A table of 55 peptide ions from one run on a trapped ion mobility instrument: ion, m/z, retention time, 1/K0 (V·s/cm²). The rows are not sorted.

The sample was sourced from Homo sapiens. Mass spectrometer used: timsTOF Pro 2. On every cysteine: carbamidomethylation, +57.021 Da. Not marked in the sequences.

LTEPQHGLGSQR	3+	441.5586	29.2	0.774
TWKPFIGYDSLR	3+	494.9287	69.4	0.875
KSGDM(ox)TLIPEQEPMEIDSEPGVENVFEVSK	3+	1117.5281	85.7	1.098
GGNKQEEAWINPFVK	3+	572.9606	65.8	0.867
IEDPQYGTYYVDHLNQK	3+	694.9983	59.4	0.970
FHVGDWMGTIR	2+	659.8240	68.5	0.976
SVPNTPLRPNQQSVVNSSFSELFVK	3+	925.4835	80.8	1.032
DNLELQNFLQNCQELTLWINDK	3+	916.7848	103.5	1.012
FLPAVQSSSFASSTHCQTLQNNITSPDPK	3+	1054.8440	68.5	1.082
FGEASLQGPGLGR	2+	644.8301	57.7	0.980
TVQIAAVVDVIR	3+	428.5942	80.6	0.787
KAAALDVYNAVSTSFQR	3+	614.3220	69.9	0.913
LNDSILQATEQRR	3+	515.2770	50.0	0.845
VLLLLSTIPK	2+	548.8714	83.9	0.911
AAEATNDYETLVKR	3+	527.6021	45.8	0.838
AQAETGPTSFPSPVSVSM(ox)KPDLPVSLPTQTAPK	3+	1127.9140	81.5	1.115
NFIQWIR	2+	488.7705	73.3	0.851
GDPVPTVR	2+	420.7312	37.7	0.823
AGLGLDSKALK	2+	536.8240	55.9	0.918
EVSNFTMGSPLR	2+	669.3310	61.7	0.975
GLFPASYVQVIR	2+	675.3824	82.1	1.001
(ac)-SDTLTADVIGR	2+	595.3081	72.4	0.960
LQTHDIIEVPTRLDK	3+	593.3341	59.1	0.924
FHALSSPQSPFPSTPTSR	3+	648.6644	58.5	0.919
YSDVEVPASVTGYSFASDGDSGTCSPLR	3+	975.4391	79.7	1.044
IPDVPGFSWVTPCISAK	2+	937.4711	92.7	1.149
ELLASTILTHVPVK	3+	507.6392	78.6	0.855
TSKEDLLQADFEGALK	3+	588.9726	70.4	0.857
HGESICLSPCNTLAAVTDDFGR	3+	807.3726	83.9	0.952
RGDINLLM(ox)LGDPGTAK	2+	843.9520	65.8	1.126
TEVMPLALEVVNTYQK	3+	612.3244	87.6	0.946
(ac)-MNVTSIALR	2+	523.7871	80.0	0.892
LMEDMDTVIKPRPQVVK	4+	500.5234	59.3	0.851
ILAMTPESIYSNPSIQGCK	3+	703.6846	74.8	0.954
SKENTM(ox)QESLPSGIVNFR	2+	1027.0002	61.7	1.184
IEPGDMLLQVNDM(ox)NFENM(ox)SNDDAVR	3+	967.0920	82.9	1.034
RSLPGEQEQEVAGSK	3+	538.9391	31.3	0.878
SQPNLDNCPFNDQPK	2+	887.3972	52.0	1.126
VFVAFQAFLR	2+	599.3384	90.5	0.936
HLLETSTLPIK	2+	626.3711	58.0	0.989
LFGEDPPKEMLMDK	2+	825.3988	65.3	1.136
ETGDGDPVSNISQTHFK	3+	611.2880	52.7	0.895
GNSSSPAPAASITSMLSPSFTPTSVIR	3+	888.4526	94.8	1.010
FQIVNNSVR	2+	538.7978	48.5	0.909
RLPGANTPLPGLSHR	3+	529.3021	49.0	0.886
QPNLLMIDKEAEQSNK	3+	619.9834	57.6	0.928
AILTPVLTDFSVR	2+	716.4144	88.4	1.019
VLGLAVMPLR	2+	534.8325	79.8	0.876
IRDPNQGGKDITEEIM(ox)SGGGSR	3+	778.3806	45.4	0.935
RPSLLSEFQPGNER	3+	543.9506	59.5	0.831
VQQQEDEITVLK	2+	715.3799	53.5	1.051
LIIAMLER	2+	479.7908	72.9	0.839
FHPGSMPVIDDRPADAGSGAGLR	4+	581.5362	58.9	0.897
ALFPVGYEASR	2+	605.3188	64.4	0.939
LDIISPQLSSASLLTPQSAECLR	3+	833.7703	92.3	0.979